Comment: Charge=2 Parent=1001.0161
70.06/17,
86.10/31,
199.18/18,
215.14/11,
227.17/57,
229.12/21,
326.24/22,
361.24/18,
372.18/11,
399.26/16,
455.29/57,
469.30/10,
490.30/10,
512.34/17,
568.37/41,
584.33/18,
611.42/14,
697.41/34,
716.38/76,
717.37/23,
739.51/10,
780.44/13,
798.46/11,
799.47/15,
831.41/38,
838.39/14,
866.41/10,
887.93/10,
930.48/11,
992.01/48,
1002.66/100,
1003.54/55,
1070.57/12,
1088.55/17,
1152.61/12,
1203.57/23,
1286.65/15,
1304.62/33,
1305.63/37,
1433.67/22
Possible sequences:
- LIVELETN[Deamidated]GTVDPEETIK, 99%
Formula: C87H145N19O34 | Mass error: -1.2 ppm | Protein: DNA-directed RNA polymerase subunit alpha (rpoA, G4STJ4) | Observed mass: 2000.018 Da | Order not fixed by the main ion series: G9-T10, P13-E15, T16-K18
Identified fragments: immonium P at 70.06; immonium L/I at 86.10; a2 at 199.18; internal TI at 215.14; b2 at 227.17; internal VE at 229.12; b3 at 326.24; y3 at 361.24; internal ELE at 372.18; b4 at 455.29; b5 at 568.37; b6 at 697.41; y6 at 716.38; b7-H2O at 780.44; b7 at 798.46; y7 at 831.41; y15^2 at 838.39; y16^2 at 887.93; y8 at 930.48; p-H2O^2 at 992.01; y10 at 1088.55; b11-H2O at 1152.61; y11 at 1203.57; y12 at 1304.62; y12 13C at 1305.63; y13 at 1433.67

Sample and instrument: The sample is from Methylotuvimicrobium alcaliphilum 20Z. The study asks how a Methylotuvimicrobium alcaliphilum strain adapted by laboratory evolution to tolerate rhamnolipids differs from its parent when grown on methane without rhamnolipids. The wild-type and adapted (DASS) strains were grown in triplicate in Pi medium under methane–air, and cells were harvested at 24 and 48 h for whole-proteome analysis. Proteomic results were combined with metabolite and fatty acid measurements. Batch cultures in 10 ml Pi medium (3% NaCl) under methane:air at 30°C; cells harvested at 24 and 48 h, stored at −80°C; whole-proteome digestion and LC-MS/MS per published protocol; label-free NSAF quantification. Proteins were proteolysed with trypsin. Spectrometer: 6550 iFunnel Q-TOF LC/MS.